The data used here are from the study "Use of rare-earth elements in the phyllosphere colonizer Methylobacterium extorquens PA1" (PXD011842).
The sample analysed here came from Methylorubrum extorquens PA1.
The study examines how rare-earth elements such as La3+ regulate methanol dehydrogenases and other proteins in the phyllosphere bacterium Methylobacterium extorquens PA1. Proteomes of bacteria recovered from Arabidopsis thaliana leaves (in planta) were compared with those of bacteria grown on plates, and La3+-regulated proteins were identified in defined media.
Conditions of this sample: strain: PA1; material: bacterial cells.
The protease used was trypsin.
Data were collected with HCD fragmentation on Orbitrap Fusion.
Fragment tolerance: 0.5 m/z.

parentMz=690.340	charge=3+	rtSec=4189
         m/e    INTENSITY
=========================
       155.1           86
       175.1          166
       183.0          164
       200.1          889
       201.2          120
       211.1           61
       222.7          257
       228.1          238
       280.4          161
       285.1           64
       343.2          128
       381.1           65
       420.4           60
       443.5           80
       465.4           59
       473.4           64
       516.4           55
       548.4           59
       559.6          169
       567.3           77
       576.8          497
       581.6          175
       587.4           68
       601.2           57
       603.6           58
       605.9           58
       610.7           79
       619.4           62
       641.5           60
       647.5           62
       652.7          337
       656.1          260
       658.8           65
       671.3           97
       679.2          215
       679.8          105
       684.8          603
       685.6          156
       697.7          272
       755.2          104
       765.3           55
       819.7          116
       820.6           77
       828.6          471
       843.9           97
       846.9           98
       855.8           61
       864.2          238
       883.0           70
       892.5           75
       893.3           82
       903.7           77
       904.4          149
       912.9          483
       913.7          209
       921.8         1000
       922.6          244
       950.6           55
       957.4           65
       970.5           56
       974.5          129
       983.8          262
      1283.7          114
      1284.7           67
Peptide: NLDAFDALYRESDDLRR
Conf.: almost certain
Not ruled out: none in contention
Modified residues: none | Elemental formula: C88H137N27O31 | Monoisotopic mass: 2067.9974 Da | Bonds covered: 9 of 16 | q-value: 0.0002 | Residues whose order the peaks leave open: A7-D13, L15-R16
Marked peaks: 175.1 -> y1, 200.1 -> a2, 211.1 -> b2-NH3, 222.7 -> y3++, 228.1 -> b2, 280.4 -> y4++, 343.2 -> b3, 465.4 -> y11+++, 576.8 -> y14+++, 652.7 -> y16+++, 684.8 -> p-H2O+++, 697.7 -> y11++, 755.2 -> y12++, 819.7 -> y13-H2O++, 828.6 -> y13++, 864.2 -> y14++, 921.8 -> y15++